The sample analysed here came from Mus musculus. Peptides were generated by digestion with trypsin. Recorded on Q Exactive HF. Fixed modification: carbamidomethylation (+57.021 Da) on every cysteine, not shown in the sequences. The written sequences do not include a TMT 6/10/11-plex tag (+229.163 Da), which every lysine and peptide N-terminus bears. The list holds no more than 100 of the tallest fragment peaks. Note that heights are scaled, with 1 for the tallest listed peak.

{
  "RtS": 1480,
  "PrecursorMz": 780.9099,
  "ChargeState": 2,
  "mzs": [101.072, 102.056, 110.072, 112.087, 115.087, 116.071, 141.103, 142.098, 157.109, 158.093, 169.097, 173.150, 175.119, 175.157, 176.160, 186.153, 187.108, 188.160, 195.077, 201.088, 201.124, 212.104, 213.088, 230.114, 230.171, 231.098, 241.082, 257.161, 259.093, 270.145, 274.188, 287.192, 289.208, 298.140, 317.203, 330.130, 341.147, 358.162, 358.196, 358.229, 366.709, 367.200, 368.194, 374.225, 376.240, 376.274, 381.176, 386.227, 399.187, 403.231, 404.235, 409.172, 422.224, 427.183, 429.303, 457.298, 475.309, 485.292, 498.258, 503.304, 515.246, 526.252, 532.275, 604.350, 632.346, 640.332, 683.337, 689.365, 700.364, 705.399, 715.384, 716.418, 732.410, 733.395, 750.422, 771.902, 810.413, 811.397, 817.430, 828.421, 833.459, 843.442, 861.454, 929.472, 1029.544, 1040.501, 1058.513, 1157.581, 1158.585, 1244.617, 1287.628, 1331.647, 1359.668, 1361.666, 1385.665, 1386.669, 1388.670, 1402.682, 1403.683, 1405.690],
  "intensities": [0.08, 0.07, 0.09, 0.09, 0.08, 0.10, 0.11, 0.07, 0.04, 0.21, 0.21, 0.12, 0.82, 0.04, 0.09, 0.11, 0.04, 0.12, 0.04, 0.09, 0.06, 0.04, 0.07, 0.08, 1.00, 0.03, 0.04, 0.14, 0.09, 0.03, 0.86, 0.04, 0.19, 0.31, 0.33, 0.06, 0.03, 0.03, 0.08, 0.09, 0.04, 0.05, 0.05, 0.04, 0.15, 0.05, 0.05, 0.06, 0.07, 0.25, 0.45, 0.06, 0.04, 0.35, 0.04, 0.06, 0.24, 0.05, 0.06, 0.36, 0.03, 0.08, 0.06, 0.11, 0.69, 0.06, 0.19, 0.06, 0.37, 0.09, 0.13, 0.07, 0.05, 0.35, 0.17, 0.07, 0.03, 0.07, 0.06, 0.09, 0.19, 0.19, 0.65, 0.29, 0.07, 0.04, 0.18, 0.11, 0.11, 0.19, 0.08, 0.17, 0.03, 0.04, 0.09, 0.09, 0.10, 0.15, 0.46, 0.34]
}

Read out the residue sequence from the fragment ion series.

The uncharged mass of the precursor at m/z 780.9099 (2+) is 1559.805 Da.

y series (read from the C-terminus; start 19.018, water plus a proton):
y1 175.119: +156.101 = R
y2 274.188: +99.069 = V
y3 403.231: +129.043 = E
y4 532.275: +129.044 = E
y6 700.364: +168.089 = possibly A + P
y7 828.421: +128.057 = Q
y8 929.472: +101.051 = T
y9 1058.513: +129.041 = E
y10 1157.581: +99.068 = V
y11 1244.617: +87.036 = S
Interval from the last y ion to the full peptide (MH+): 316.20 = S with the terminal +229.16

Start at 1.007 (a proton) and follow the b series from the N-terminus:
b1 317.203: +316.196 = S with the terminal +229.16
b2 404.235: +87.032 = S
b3 503.304: +99.069 = V
b4 632.346: +129.042 = E
b5 733.395: +101.049 = T
b6 861.454: +128.059 = Q
b8 1029.544: +168.090 = possibly A + P
b9 1158.585: +129.041 = E
b10 1287.628: +129.043 = E
MH+ minus water minus the last b ion: 255.17 = possibly R + V

Combined: SSVETQ<168.090>EEVR. These steps give only the mass of each gap.

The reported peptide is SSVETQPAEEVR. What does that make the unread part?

168.090 Da is PA, whose residues add up to 168.090.
Peptide mass: 1559.799 Da (calculated).

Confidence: 99%
Labelled peaks:
101.072: Imm-Q
102.056: Imm-E
112.087: Imm-R-17
141.103: int(PA-28)
157.109: y1-18
158.093: y1-17
169.097: int(PA)
175.119: y1
187.108: int(SV)
201.088: int(AE)
212.104: int(TQ-18)
213.088: int(ET-18)
230.114: int(TQ)
230.171: intact tag
231.098: int(ET)
241.082: int(EE-18)
257.161: y2-17
259.093: int(EE)
274.188: y2
289.208: a1
298.140: int(PAE)
317.203: b1
330.130: int(AEE)
358.162: int(EEV)
376.240: a2
386.227: b2-18
403.231: y3
404.235: b2
427.183: int(PAEE)
475.309: a3
485.292: b3-18
503.304: b3
515.246: y4-17
526.252: int(PAEEV)
532.275: y4
604.350: a4
632.346: b4
683.337: y6-17
700.364: y6
705.399: a5
715.384: b5-18
733.395: b5
771.902: parent-18^2+
810.413: y7-18
811.397: y7-17
828.421: y7
833.459: a6
843.442: b6-18
861.454: b6
929.472: y8
1029.544: b8
1040.501: y9-18
1058.513: y9
1157.581: y10
1158.585: b9
1244.617: y11
1287.628: b10